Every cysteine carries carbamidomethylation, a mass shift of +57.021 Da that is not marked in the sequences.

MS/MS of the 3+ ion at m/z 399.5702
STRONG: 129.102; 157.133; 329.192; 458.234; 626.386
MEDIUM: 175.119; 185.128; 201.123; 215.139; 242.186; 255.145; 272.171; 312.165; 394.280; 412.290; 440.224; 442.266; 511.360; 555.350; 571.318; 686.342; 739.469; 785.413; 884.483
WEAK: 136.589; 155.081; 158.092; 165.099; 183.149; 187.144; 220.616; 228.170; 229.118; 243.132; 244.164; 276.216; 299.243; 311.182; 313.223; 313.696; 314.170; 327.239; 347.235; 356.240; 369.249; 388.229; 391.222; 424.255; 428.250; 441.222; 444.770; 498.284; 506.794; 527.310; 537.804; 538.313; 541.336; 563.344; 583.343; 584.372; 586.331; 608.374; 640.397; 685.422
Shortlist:
1) KLVAVDIEGPR	moderate
Fragment annotation: 136.589 y2++ | 155.081 int(GP) | 158.092 y1-NH3 | 165.099 y3++ | 175.119 y1 | 201.123 int(DI-CO) | 215.139 int(IE-CO) | 220.616 y4-H2O++ | 229.118 int(DI) | 242.186 b2 | 243.132 int(IE) | 255.145 y2-NH3 | 272.171 y2 | 311.182 y3-H2O | 312.165 y3-NH3 | 313.696 b6++ | 329.192 y3 | 394.280 b4-H2O | 412.290 b4 | 440.224 y4-H2O | 458.234 y4 | 511.360 b5 | 571.318 y5 | 608.374 b6-H2O | 626.386 b6 | 686.342 y6 | 739.469 b7 | 785.413 y7

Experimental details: Sample from Homo sapiens. The experiment used HCD for fragmentation.